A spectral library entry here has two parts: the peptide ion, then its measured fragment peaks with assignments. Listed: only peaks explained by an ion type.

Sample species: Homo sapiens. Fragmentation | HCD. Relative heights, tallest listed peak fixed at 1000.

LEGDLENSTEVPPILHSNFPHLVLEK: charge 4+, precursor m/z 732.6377
> 211.144  42 [int. PI]
> 215.139  151 [a2]
> 243.134  186 [b2]
> 389.239  122 [y3]
> 415.184  49 [b4]
> 421.280  89 [int. PPIL]
> 488.313  84 [y4]
> 548.645  45 [y14(3+)]
> 558.343  39 [int. PPILH]
> 580.996  330 [y15(3+)]
> 581.332  415 [y15(3+) isotope]
> 601.387  37 [y5]
> 657.307  108 [b6]
> 660.861  56 [y11(2+)]
> 771.358  45 [b7]
> 822.468  279 [y14(2+)]
> 835.502  98 [y7]
> 840.374  41 [b8-H2O]
> 862.487  42 [y15-NH3(2+)]
> 870.993  1000 [y15(2+)]
> 920.522  109 [y16(2+)]
> 921.029  150 [y16(2+) isotope]
> 985.031  56 [y17(2+)]
> 1071.453  37 [b10-NH3]
> 1088.478  149 [b10]
> 1096.624  44 [y9]
> 1183.646  49 [y10]
> 1320.709  51 [y11]
> 1433.767  37 [y12]
Probability: 99%

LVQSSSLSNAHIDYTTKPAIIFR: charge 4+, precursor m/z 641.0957
> 101.071  324 [Q immonium]
> 110.071  248 [H immonium]
> 120.081  323 [F immonium]
> 136.075  472 [Y immonium]
> 169.097  81 [int. PA]
> 173.128  452 [int. SL-CO]
> 175.119  116 [y1]
> 185.128  144 [int. AI]
> 185.164  955 [a2]
> 199.180  133 [int. II-CO]
> 201.123  446 [int. SL]
> 213.159  290 [b2]
> 216.097  110 [int. QS]
> 227.174  78 [int. II]
> 228.133  125 [int. VQ]
> 230.149  117 [int. TK]
> 282.179  129 [y7(3+)]
> 358.725  229 [y6(2+)]
> 605.352  90 [y10(2+)]
> 616.328  106 [y16(3+)]
> 619.396  102 [y5]
> 654.358  91 [y11-NH3(2+)]
> 716.443  1000 [y6]
> 741.055  98 [y20(3+)]
> 787.934  149 [y13(2+)]
> 823.456  95 [y14(2+)]
> 844.538  85 [y7]
> 923.994  256 [y16(2+)]
> 945.588  91 [y8]
> 980.542  101 [y17(2+)]
> 1067.562  104 [y19(2+)]
> 1111.587  105 [b21-H2O(2+)]
> 1324.723  106 [y11]
Probability: 99%

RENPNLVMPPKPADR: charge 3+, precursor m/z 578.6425
> 169.097  31 [int. PA]
> 175.119  256 [y1]
> 212.103  75 [int. NP]
> 226.155  118 [int. PK]
> 286.150  30 [b2]
> 297.634  35 [b5-NH3(2+)]
> 306.148  333 [b5(2+)]
> 323.208  119 [int. PPK]
> 342.195  109 [y6(2+)]
> 362.690  230 [b6(2+)]
> 390.721  590 [y7(2+)]
> 400.193  190 [b3]
> 441.209  68 [y4-NH3]
> 458.235  405 [y4]
> 586.330  103 [y5]
> 606.324  132 [int. PPKPAD]
> 611.289  557 [b5]
> 666.352  45 [y6-NH3]
> 683.383  638 [y6]
> 696.380  156 [a6]
> 724.373  710 [b6]
> 762.425  62 [y7-H2O]
> 763.412  91 [y7-NH3]
> 780.436  1000 [y7]
> 795.446  248 [a7]
> 823.441  513 [b7]
> 911.476  261 [y8]
> 926.487  265 [a8]
> 954.482  331 [b8]
> 1010.544  67 [y9]
Probability: 99%

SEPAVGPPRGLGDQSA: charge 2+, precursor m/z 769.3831
> 141.102  221 [int. PA-CO]
> 169.097  653 [int. PA]
> 177.087  62 [y2]
> 189.087  93 [a2]
> 217.082  139 [b2]
> 268.165  295 [int. PAV]
> 287.133  37 [y3-H2O]
> 288.119  29 [y3-NH3]
> 314.134  82 [b3]
> 325.187  127 [int. PAVG]
> 367.162  56 [b4-H2O]
> 385.172  169 [b4]
> 456.244  37 [a5]
> 466.227  53 [b5-H2O]
> 481.290  55 [int. PRGLG]
> 484.241  116 [b5]
> 499.258  56 [y10(2+)]
> 523.248  45 [b6-H2O]
> 541.263  46 [b6]
> 577.299  35 [y12(2+)]
> 652.342  17 [y14-H2O(2+)]
> 652.834  67 [y14-NH3(2+)]
> 661.346  535 [y14(2+)]
> 900.446  48 [y9]
> 979.489  16 [y10-H2O]
> 980.482  35 [y10-NH3]
> 997.504  424 [y10]
> 1036.511  49 [y11-H2O]
> 1037.499  62 [y11-NH3]
> 1054.527  1000 [y11]
> 1061.568  19 [b11]
> 1153.595  269 [y12]
> 1224.633  80 [y13]
> 1233.625  28 [b13]
> 1321.678  117 [y14]
Probability: 99%